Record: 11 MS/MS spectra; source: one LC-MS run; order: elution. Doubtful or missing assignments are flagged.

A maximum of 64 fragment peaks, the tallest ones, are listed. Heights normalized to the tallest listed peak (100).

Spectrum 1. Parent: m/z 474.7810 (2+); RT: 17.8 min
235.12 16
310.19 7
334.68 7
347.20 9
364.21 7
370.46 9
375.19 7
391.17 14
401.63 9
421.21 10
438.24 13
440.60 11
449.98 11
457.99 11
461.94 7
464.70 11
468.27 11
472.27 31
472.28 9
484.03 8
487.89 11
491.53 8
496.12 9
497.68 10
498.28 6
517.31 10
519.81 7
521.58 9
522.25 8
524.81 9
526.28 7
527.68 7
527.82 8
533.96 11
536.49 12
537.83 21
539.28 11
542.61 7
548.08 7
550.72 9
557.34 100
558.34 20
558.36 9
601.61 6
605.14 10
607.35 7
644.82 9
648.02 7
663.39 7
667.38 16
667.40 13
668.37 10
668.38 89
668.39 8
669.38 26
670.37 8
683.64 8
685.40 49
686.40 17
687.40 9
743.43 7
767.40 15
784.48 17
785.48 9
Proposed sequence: unidentified

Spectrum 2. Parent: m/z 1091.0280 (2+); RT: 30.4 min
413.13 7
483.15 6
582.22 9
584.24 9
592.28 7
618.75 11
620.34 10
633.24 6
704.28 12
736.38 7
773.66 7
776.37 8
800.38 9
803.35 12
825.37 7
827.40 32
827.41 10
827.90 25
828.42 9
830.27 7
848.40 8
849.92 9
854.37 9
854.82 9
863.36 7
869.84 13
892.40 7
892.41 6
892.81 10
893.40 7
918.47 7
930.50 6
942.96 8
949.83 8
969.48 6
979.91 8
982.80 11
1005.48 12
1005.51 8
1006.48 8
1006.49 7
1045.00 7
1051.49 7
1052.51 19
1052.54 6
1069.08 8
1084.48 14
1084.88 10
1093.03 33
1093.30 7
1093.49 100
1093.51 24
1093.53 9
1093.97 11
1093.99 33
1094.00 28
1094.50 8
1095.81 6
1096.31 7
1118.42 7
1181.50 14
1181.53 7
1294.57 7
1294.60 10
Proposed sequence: no peptide assigned

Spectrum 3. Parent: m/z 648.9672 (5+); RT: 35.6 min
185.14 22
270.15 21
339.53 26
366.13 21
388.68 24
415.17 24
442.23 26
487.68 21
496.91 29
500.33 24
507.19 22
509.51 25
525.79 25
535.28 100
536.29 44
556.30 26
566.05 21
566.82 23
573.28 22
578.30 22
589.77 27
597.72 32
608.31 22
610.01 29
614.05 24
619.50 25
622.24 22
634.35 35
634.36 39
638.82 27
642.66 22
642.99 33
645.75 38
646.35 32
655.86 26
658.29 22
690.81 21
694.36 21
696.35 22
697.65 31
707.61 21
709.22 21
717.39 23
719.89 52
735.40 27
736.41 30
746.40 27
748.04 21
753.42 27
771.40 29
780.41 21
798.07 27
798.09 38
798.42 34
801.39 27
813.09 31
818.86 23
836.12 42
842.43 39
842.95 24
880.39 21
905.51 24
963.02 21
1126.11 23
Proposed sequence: no confident match

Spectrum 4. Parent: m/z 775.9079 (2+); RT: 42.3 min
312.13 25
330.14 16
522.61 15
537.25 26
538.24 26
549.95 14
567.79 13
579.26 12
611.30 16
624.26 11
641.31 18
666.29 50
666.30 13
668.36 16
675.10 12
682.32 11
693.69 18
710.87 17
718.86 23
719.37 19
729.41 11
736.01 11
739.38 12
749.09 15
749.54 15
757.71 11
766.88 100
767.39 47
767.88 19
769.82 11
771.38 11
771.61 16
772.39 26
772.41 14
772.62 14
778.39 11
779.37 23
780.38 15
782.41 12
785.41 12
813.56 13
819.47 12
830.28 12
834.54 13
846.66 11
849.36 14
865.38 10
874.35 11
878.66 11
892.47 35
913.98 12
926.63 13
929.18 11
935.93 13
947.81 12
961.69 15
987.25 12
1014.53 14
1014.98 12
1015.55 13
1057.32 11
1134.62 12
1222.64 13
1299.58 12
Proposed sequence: ESISK[GG]IIEEFNK (95%)
Elemental formula: C68H111N17O24
Protein match: Triosephosphate isomerase (Q6VEG6)
Protein positions: 18-29
Assigned peaks:
b3-H2O: 312.13
b3: 330.14
y4: 537.25
y8++: 567.79
y9++: 611.30
b5-H2O: 641.31
y5: 666.29
precursor-H2O++: 766.88
b6: 772.39
y6: 779.37
y6 isotope: 780.38
y7: 892.47
b8: 1014.53
y8: 1134.62

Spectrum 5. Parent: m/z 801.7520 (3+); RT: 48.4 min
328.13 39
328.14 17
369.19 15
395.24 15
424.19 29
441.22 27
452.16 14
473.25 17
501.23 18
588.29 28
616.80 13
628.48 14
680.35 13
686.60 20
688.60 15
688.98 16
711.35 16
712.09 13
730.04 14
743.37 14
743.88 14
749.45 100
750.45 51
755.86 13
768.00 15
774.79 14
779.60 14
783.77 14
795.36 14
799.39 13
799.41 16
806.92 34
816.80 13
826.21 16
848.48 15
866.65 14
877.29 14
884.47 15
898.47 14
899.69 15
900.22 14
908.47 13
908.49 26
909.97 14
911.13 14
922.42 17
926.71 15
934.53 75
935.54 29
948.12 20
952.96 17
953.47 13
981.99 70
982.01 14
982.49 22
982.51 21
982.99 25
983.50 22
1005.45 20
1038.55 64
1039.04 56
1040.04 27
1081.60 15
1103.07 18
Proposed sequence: AGAQIFSAEGLNYFGQPALIHAK (90%)
Elemental formula: C111H167N29O31
Assigned peaks:
b4: 328.13
b5-NH3: 424.19
b5: 441.22
b6: 588.29
y12++: 680.35
y7: 749.45
y7 isotope: 750.45
y17++: 908.49
y9: 934.53
y9 isotope: 935.54
y18++: 981.99
y19++: 1038.55
y10: 1081.60
y20++: 1103.07

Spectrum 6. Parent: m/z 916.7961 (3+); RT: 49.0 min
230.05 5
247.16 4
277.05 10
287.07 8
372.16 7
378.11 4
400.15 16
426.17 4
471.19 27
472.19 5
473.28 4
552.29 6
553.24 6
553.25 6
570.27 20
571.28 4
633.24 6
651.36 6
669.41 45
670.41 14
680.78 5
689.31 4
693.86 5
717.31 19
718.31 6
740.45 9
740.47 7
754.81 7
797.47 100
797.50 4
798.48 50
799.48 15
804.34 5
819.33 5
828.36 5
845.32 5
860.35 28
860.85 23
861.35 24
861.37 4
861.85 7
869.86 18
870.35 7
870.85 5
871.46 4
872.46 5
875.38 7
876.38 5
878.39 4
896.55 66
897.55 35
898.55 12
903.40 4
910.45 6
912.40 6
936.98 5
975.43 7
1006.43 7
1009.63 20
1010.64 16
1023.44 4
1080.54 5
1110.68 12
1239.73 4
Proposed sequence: no peptide assigned

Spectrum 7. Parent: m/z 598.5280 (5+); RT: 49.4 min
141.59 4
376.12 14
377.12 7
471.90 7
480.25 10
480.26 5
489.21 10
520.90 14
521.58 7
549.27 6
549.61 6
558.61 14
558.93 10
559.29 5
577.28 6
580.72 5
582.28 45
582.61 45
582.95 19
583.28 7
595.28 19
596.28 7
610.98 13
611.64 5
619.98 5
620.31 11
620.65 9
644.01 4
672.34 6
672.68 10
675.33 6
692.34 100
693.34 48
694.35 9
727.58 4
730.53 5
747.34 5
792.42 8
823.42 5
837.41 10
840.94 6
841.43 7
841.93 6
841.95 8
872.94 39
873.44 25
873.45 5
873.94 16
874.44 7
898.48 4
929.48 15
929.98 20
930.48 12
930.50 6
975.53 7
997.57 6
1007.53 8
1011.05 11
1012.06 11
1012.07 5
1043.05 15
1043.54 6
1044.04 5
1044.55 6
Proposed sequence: M[Oxidation]RIAEVYHGRLAM[Oxidation]LAIVGALVPDYLGK (90%)
Elemental formula: C135H222N36O36S2
Protein match: Chloroplast light-harvesting complex I protein Lhca1 (A4QPI5)
Protein positions: 387-413
Assigned peaks:
y4: 480.25
b14+++: 558.61
y5-H2O: 577.28
b15+++: 582.61
y5: 595.28
y5 isotope: 596.28
b16+++: 620.31
y6-NH3: 675.33
y6: 692.34
y6 isotope: 693.34
b14++ or b23+++: 837.41
b15++: 872.94
b16++: 929.98
y9: 975.53
b18++: 1007.53
b19++: 1043.05

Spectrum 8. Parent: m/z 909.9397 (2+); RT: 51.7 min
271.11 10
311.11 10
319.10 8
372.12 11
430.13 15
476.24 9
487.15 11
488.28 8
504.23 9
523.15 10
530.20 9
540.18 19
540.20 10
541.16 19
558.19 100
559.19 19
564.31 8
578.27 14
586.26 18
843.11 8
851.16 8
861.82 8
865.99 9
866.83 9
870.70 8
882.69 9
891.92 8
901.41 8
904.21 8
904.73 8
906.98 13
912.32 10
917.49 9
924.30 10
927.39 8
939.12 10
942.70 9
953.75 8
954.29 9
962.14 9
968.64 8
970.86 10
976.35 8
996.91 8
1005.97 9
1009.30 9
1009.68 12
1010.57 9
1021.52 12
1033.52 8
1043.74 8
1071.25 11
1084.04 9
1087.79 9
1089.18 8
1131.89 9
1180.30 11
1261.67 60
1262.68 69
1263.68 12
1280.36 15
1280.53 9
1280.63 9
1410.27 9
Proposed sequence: ADDQGAPGELVDYILDK (55%)
Assigned peaks:
b4: 430.13
b5: 487.15
a6: 530.20
b6-H2O: 540.18
b6: 558.19
b6 isotope: 559.19
b10: 954.29
y11: 1261.67

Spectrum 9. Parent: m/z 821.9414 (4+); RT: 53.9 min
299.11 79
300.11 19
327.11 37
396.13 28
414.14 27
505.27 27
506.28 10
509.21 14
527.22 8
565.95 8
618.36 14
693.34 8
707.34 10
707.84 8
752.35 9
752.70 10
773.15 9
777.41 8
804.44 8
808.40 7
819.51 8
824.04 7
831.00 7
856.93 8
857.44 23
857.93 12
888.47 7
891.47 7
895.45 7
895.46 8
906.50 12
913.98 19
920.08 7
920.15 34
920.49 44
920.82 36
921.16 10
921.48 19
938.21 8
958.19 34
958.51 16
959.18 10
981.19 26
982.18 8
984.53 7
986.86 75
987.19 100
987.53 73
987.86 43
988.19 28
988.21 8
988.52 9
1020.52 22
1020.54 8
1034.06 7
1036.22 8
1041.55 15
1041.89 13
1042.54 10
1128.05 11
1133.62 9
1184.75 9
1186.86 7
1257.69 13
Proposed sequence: YYSISSAPIHTPGEVHSLVLIDTWITLSGK (98%)
Elemental formula: C152H234N36O45
Protein match: Pyruvate dehydrogenase [NADP(+)], mitochondrial (PNO, Q94IN5)
Protein positions: 1589-1618
Assigned peaks:
a2: 299.11
b2: 327.11
b3-H2O: 396.13
b3: 414.14
y5: 505.27
y5 isotope: 506.28
b4-H2O: 509.21
b4: 527.22
y6: 618.36
b14++: 752.35
y7: 804.44
y8-NH3: 888.47
b17++: 913.98
y26+++: 920.49
y27+++: 958.19
y18++: 984.53
y28+++: 987.19
y9: 1020.52
y29+++: 1041.55
y10: 1133.62
y23++: 1257.69

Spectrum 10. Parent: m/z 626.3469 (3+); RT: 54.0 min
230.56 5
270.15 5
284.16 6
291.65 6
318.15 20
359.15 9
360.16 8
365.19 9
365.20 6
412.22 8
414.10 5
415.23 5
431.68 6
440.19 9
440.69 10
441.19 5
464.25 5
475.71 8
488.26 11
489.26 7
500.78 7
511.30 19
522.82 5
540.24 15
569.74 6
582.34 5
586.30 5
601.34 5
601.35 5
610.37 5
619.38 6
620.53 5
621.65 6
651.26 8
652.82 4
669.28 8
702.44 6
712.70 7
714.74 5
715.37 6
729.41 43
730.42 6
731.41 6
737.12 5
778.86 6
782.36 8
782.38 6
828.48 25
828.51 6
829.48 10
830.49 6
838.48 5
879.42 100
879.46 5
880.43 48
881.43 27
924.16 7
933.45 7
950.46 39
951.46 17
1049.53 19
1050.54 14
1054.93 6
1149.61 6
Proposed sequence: LGGGVSYFVPADIQLGKR (50%)
Assigned peaks:
b9++: 440.69
y10-H2O++ or y10-NH3++: 540.24
b12++: 582.34
y5: 601.35

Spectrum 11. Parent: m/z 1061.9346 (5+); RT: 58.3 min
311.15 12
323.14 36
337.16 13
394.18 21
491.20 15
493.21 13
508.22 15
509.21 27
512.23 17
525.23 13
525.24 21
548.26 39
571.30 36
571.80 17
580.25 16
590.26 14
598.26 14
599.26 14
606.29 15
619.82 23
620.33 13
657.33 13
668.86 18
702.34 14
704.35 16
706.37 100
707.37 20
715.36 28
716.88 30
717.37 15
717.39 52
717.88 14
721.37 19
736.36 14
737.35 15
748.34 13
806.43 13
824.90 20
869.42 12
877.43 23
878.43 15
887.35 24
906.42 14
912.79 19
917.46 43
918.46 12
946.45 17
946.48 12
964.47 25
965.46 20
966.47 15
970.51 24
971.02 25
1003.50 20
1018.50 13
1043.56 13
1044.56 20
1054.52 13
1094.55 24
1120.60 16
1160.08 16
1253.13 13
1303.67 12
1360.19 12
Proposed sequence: no peptide assigned

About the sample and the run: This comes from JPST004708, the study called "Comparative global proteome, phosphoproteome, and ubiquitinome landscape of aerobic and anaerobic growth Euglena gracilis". The specimen is from Euglena gracilis. Experimental condition: strain: NIES-48; material: cells; treatment: aerobic; medium: nitrogen-free modified Cramer-Myers medium pH 3.5; extract: K-epsilon-GG ubiquitin remnant peptide enrichment; method: timsTOF HT, 60 min gradient, DDA. Protease for the digest: trypsin. Fragments were measured at unit resolution, so match them within 0.5 m/z.